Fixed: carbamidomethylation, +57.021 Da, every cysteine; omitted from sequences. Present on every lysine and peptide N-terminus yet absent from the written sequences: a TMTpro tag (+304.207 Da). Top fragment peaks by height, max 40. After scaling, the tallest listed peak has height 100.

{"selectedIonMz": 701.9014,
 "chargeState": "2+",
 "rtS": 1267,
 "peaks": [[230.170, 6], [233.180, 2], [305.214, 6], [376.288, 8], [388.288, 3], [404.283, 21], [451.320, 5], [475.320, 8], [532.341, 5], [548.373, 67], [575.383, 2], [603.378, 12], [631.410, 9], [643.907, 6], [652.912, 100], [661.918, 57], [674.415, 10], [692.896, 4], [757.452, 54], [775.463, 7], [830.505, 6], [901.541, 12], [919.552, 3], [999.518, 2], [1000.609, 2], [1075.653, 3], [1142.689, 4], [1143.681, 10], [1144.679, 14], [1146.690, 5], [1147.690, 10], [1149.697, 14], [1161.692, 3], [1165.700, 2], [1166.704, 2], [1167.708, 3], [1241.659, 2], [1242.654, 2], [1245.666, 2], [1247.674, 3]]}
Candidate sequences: {"VAGAAT[+79.9663]PK": "99%"}
PTMs: phosphorylation on T6 | Formula: C47[13C]14H106N11[15N]4O19P | Calculated monoisotopic mass: 1401.7878 Da | Precursor mass error: +0.3 ppm | Matched intensity: 66% | From protein: Histone H1.3 (H1-3, P16402) | Organism: Homo sapiens
Labelled peaks: [(451.32, "y(1)"), (548.37, "y(2)"), (999.52, "y(7)"), (404.28, "b(1)"), (475.32, "b(2)"), (532.34, "b(3)"), (603.38, "b(4)"), (674.42, "b(5)"), (631.41, "y(3)-H3PO4"), (830.51, "y(6)-H3PO4"), (901.54, "y(7)-H3PO4"), (757.45, "b(6)-H3PO4"), (376.29, "a(1)"), (575.38, "a(4)"), (652.91, "precursor-H3PO4(2+)"), (692.90, "precursor-H2O(2+)"), (305.21, "tag ion")]

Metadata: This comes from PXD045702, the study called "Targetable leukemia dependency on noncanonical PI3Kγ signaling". Sample species: Homo sapiens. Experimental condition: extract: phosphopeptide enrichment (Fe-NTA). Protein digestion was performed with trypsin. Measured on Orbitrap Fusion Lumos (HCD).